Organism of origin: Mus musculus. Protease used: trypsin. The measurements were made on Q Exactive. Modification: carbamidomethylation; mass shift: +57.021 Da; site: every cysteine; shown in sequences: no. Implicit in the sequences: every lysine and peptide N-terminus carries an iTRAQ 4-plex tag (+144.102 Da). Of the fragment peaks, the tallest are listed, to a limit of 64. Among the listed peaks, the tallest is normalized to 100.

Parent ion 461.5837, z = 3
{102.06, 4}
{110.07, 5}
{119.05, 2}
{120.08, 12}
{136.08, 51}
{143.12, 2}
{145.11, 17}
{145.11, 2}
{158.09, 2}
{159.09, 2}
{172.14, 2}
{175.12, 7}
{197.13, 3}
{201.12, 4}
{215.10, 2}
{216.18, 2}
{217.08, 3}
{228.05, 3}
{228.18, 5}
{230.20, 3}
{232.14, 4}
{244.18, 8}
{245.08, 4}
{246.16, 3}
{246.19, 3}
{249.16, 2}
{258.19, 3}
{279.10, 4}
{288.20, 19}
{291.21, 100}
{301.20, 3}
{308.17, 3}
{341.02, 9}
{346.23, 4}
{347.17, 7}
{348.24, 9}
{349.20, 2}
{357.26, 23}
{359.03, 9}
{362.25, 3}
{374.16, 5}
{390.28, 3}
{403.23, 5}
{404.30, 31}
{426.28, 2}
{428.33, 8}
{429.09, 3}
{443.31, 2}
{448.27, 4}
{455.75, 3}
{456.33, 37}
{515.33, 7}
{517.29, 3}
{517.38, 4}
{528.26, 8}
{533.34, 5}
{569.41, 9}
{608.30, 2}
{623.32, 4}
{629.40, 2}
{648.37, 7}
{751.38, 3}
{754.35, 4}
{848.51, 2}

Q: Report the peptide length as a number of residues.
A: Its length is 10 residues.

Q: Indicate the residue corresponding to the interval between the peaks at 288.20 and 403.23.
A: Observed difference: 115.03. Matching residue: aspartate (D). Residue mass: 115.03.

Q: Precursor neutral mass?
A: A neutral mass of 1381.729 Da follows from (m/z − 1.00728) × 3.

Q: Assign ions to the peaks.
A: 175.12 = y(1) +R, 288.20 = y(2) +L, 403.23 = y(3) +D, 629.40 = y(5) +LI, 308.17 = b(1) +Y, 528.26 = b(3) +YG, 754.35 = b(5) +PE, 158.09 = y(1)-NH3, 102.06 = imm. E, 136.08 = imm. Y, 145.11 = whole tag

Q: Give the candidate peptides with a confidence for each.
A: YYGPELIDLR, probability 99%

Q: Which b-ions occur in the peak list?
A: b1, b3 and b5.

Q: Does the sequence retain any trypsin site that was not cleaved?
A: Count: 0.

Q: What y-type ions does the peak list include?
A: y1, y2, y3 and y5.

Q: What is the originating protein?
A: Angiotensin-converting enzyme-like protein Ace3 (Ace3, D0G895), residues 252 to 261.